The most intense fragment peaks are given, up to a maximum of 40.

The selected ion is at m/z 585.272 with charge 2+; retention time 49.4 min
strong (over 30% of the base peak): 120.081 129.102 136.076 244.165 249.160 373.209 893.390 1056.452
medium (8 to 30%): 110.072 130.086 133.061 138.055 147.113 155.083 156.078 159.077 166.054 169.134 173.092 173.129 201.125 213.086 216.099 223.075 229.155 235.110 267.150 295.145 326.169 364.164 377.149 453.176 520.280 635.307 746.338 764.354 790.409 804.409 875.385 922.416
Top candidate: IYEEDFPEK, 0.99
Matched intensity: 55%
Neutral mass: 1168.529 Da
Annotated peaks: 120.081 [immonium F], 129.102 [y1-H2O], 130.086 [y1-NH3], 136.076 [immonium Y], 147.113 [y1], 249.160 [a2], 373.209 [y3], 520.280 [y4], 635.307 [y5], 746.338 [y6-H2O], 764.354 [y6], 875.385 [y7-H2O], 893.390 [y7], 1056.452 [y8]

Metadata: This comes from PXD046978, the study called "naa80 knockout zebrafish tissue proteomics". Species of origin: Danio rerio. The sample: material: gut; genotype: wild type. Digest: trypsin. Spectra were acquired by HCD fragmentation; the instrument was Orbitrap Exploris 480.